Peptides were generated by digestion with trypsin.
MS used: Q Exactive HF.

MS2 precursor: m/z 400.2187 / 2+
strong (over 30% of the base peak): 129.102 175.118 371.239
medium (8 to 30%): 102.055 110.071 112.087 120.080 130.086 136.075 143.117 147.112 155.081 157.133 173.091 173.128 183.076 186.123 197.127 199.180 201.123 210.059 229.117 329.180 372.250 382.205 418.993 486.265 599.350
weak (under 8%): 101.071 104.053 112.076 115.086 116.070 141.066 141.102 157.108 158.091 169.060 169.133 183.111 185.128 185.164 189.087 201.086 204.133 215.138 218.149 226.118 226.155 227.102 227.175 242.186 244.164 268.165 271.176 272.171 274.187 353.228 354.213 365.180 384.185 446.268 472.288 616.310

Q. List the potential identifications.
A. EALDPVR
Match probability: 99%
Also possible: n/a

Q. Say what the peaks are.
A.
| m/z | ion |
|---|---|
| 175.118 | y1 |
| 274.187 | y2 |
| 371.239 | y3 |
| 486.265 | y4 |
| 599.350 | y5 |
| 201.086 | b2 |
| 157.108 | y1-H2O |
| 158.091 | y1-NH3 |
| 353.228 | y3-H2O |
| 354.213 | y3-NH3 |
| 183.076 | b2-H2O |
| 102.055 | a1 |
| 173.091 | a2 |
| 112.087 | imm(R-NH3) |

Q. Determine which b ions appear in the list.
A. b2.